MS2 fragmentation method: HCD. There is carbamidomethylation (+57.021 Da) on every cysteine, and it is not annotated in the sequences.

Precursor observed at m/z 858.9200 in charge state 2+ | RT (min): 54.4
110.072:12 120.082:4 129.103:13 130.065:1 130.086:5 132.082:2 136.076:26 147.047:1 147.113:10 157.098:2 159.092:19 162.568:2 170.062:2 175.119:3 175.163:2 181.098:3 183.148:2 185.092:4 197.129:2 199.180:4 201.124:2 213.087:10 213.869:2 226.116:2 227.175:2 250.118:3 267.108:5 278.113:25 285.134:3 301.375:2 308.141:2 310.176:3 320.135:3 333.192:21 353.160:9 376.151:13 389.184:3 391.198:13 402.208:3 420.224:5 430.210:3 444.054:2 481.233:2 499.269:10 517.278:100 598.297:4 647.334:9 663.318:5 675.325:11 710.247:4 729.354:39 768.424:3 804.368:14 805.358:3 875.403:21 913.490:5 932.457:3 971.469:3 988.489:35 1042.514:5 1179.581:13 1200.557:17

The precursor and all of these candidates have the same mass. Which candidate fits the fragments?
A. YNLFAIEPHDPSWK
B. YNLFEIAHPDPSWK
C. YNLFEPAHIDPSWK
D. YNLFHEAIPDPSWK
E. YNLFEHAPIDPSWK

Candidate D. b and y ions matched to peaks: 8 for A, 10 for B, 8 for C, 14 for D and 11 for E.

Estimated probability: 99%
Peak labels: 110.07 (immonium H); 120.08 (immonium F); 129.10 (y_1-H2O); 130.09 (y_1-NH3); 136.08 (immonium Y); 147.11 (y_1); 157.10 (internal PS-CO); 159.09 (immonium W); 185.09 (internal PS); 213.09 (internal PD); 250.12 (a_2); 267.11 (internal HE); 278.11 (b_2); 285.13 (internal FH); 333.19 (y_2); 391.20 (b_3); 402.21 (y_3-H2O); 420.22 (y_3); 499.27 (y_4-H2O); 517.28 (y_4); 647.33 (a_5); 675.33 (b_5); 729.35 (y_6); 804.37 (b_6); 875.40 (b_7); 971.47 (b_8-NH3); 988.49 (b_8); 1042.51 (y_9); 1179.58 (y_10); 1200.56 (b_10)